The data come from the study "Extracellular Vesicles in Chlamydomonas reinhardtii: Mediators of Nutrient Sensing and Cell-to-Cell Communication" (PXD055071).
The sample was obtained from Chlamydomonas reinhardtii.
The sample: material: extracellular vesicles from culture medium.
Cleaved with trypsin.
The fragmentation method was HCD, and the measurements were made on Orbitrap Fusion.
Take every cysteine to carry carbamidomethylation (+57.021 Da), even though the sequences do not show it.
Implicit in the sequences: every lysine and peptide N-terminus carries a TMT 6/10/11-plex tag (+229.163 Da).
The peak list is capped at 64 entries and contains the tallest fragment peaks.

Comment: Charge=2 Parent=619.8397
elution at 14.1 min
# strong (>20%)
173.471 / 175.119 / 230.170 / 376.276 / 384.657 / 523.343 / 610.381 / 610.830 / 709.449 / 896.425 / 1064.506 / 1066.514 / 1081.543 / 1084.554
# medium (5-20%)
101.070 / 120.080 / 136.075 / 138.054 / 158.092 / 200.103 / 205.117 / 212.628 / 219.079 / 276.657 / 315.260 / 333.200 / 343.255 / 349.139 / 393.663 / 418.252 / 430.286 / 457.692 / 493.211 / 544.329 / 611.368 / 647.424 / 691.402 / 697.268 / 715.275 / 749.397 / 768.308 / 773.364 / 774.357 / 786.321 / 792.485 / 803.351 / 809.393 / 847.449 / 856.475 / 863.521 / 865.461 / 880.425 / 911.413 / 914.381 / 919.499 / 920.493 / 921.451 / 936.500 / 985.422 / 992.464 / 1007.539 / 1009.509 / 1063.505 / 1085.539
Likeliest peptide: LSGGFSSAAGR (prob. 0.99)
PTMs: only the fixed ones; Calculated mass: 1237.6618 Da; Precursor error: +2.5 ppm; Explained intensity: 21%; Cleavages seen: 8 of 10; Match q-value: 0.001; Protein: SRCR domain-containing protein (CHLRE_04g219050v5, A0A2K3DU40); Observed mass: 1237.665 Da
What each peak is: 120.08: Imm-F, 158.09: y1-NH3, 175.12: y1, 230.17: whole tag, 315.26: a1, 343.26: b1, 430.29: b2, 544.33: b4, 610.83: precursor-H2O(2+), 691.40: b5, 809.39: y9, 847.45: b7-H2O, 865.46: b7, 896.43: y10, 936.50: b8, 1007.54: b9